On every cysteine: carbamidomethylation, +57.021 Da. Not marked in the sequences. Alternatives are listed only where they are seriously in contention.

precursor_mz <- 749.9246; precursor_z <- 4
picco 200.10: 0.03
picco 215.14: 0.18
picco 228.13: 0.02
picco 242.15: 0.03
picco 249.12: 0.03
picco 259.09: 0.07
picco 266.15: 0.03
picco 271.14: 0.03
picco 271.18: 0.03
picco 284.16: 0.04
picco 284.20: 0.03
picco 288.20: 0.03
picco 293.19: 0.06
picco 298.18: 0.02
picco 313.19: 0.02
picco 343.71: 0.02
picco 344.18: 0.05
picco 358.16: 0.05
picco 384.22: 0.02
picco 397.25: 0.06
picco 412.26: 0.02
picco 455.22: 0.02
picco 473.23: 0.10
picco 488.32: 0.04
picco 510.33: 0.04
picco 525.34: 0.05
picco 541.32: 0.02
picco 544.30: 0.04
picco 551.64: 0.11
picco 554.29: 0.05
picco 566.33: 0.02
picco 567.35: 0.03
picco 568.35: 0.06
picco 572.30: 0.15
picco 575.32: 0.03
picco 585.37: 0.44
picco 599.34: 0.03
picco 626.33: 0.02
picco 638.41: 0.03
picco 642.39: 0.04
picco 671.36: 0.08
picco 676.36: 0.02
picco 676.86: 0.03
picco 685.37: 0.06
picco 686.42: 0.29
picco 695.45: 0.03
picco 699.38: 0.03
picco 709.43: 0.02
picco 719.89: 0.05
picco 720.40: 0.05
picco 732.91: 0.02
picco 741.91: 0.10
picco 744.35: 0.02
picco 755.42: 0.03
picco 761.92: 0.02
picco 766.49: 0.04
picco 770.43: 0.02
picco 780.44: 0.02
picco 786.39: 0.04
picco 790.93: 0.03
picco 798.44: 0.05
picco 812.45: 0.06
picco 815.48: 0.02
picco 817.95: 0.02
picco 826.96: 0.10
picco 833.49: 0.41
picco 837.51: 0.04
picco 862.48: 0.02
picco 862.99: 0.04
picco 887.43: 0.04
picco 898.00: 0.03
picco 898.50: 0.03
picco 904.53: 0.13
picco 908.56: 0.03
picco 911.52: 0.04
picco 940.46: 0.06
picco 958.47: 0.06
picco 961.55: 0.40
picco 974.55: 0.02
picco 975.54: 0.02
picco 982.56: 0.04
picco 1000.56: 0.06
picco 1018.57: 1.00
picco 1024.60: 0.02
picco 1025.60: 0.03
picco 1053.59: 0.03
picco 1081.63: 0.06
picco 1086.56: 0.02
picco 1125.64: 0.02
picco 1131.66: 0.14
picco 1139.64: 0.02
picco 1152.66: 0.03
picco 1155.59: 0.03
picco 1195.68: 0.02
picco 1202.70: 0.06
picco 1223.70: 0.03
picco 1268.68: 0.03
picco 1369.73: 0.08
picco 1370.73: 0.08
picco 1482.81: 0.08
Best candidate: TLEEVVDTAKPSVLIGAAAIGGAFTPSILR
Match confidence: 0.99
Runners-up: n/a
Elemental formula: C135H226N34O42 | Calculated mass: 2995.6594 Da | Explained intensity: 81% | Bonds covered: 24 of 29 | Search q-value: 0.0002 | Protein match: Malic enzyme (LOC113518815, A0A6J1WUN0) | Position in protein: 440-469 | Protein's organism: Galleria mellonella
Explained peaks:
1018.57,y10
585.37,y5
833.49,y7
961.55,y9
686.42,y6
215.14,b2
572.30,b5
1131.66,y11
904.53,y8
473.23,b4
826.96,b16^2
741.91,b14^2
1482.81,b14
671.36,b6
1370.73,b13 isotope
1369.73,b13
259.09,internal EE
685.37,b13^2
1000.56,y10-H2O
940.46,b9-H2O
958.47,b9
568.35,y5-NH3
1202.70,y12
293.19,y5^2
397.25,internal PSVL
554.29,b5-H2O
798.44,b15^2
358.16,internal EEV
344.18,b3
862.99,b17^2 isotope
510.33,internal PSVLI
488.32,y4
544.30,a5
284.16,internal PSV
887.43,b8
786.39,b7
567.35,internal PSVLIG
898.50,b18^2 isotope
200.10,internal GAA
242.15,internal IGA
271.14,internal GAAA
271.18,y2-NH3
288.20,y2
284.20,internal LIG
266.15,internal PSV-H2O
676.86,b13-H2O^2 isotope
249.12,internal FT
898.00,b18^2
228.13,internal IGG
815.48,y7-H2O
412.26,internal KPSV
862.48,b17^2
676.36,b13-H2O^2
313.19,internal KPS
732.91,b14-H2O^2
343.71,y6^2
384.22,internal AKPS
817.95,b16-H2O^2
455.22,b4-H2O
566.33,y11^2
298.18,internal PSI
1086.56,b10

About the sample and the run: Source species: Galleria mellonella. Sample conditions: material: saliva; time: larva; medium: beeswax. Proteolysis was carried out with trypsin. Measurements were performed with Q Exactive HF as the instrument.